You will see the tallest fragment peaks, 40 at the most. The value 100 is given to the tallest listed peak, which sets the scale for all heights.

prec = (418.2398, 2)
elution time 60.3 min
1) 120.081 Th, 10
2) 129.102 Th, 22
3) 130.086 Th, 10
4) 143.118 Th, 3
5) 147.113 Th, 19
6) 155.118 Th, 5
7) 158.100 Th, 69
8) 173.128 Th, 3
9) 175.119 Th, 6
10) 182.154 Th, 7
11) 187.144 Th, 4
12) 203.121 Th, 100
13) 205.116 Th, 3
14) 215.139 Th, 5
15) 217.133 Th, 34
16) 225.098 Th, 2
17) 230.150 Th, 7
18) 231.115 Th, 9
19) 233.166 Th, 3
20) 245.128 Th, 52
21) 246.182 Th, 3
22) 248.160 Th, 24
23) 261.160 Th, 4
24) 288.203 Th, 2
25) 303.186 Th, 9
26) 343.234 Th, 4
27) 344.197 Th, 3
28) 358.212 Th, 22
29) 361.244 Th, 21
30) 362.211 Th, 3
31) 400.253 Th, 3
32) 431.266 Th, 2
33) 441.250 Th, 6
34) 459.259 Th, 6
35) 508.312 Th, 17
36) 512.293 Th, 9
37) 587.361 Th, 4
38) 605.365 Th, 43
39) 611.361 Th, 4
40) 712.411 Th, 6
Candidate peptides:
* MVPFLTK, probability 0.99
Theoretical neutral mass: 834.4673 Da | Precursor error: -2.7 ppm | Bonds covered: 5 of 6 | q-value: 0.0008 | Residues whose order the peaks leave open: M1-V2
Matched peaks:
1) 120.081 Th, 10 = imm(F)
2) 129.102 Th, 22 = y_1-H2O
3) 130.086 Th, 10 = y_1-NH3
4) 143.118 Th, 3 = ?
5) 147.113 Th, 19 = y_1
6) 155.118 Th, 5 = ?
7) 158.100 Th, 69 = ?
8) 173.128 Th, 3 = ?
9) 175.119 Th, 6 = ?
10) 182.154 Th, 7 = ?
11) 187.144 Th, 4 = int(LT-CO)
12) 203.121 Th, 100 = a_2
13) 205.116 Th, 3 = ?
14) 215.139 Th, 5 = int(LT)
15) 217.133 Th, 34 = int(PF-CO)
16) 225.098 Th, 2 = ?
17) 230.150 Th, 7 = y_2-H2O
18) 231.115 Th, 9 = b_2
19) 233.166 Th, 3 = int(FL-CO)
20) 245.128 Th, 52 = int(PF)
21) 246.182 Th, 3 = ?
22) 248.160 Th, 24 = y_2
23) 261.160 Th, 4 = int(FL)
24) 288.203 Th, 2 = ?
25) 303.186 Th, 9 = y_5 2+
26) 343.234 Th, 4 = y_3-H2O
27) 344.197 Th, 3 = int(VPF)
28) 358.212 Th, 22 = int(PFL)
29) 361.244 Th, 21 = y_3
30) 362.211 Th, 3 = ?
31) 400.253 Th, 3 = ?
32) 431.266 Th, 2 = ?
33) 441.250 Th, 6 = ?
34) 459.259 Th, 6 = int(PFLT)
35) 508.312 Th, 17 = y_4
36) 512.293 Th, 9 = ?
37) 587.361 Th, 4 = ?
38) 605.365 Th, 43 = y_5
39) 611.361 Th, 4 = ?
40) 712.411 Th, 6 = ?

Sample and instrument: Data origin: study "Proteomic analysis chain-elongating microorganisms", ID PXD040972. Recorded for this sample: organism: Clostridium kluyveri-dominated enrichment culture; material: cell pellet; medium: mineral medium. Digestion of the proteins employed trypsin. Fragmentation by HCD; spectra measured on Q Exactive.